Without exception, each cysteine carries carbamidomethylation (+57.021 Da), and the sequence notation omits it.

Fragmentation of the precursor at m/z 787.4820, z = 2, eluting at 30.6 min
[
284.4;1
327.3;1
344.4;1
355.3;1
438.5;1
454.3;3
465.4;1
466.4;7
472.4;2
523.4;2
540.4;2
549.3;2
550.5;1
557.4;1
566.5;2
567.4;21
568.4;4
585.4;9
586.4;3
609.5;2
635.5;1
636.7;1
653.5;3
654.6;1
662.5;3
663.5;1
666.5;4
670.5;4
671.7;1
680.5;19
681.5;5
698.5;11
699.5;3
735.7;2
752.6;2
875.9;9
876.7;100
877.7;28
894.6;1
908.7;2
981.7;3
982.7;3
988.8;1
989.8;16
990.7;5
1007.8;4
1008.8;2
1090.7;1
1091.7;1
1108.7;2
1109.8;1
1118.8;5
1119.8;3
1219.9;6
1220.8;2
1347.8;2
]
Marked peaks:
y_4 466.4
y_5 or b_6-H2O 567.4
b_6 585.4
b_6 iso1 586.4
y_6 666.5
a_7 670.5
b_7-H2O 680.5
b_7 698.5
b_7 iso1 699.5
y_8 876.7
y_8 iso1 877.7
y_9 989.8
b_10 1007.8
b_10 iso1 1008.8
y_10 1118.8
y_10 iso1 1119.8
y_11 1219.9
y_11 iso1 1220.8
Top hit: LLGATELPIVTPALR[Label:13C(6)15N(4)]
Assignment confidence: 99%
Competing matches: none
Modifications: a heavy SILAC label on R15 | Chemical formula: C66[13C]6H126N14[15N]4O20 | Intensity explained: 76% | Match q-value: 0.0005 | Protein: Importin subunit alpha-1 (Kpna2, P52293) | Protein's organism: Mus musculus | Measured neutral mass: 1572.949 Da | Order not fixed by the main ion series: L1-A4, P8-I9, P12-R15

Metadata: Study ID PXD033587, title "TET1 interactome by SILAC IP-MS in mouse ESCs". Taxonomy: Mus musculus. Experimental condition: material: embryonic stem cells; silac mix: empty vector IP (light) vs Tet1 FLAG IP (heavy). The proteins had been digested by trypsin. The instrument was LTQ Orbitrap Velos, and the fragmentation method was CID. MS2 resolution: low (0.5 m/z tolerance).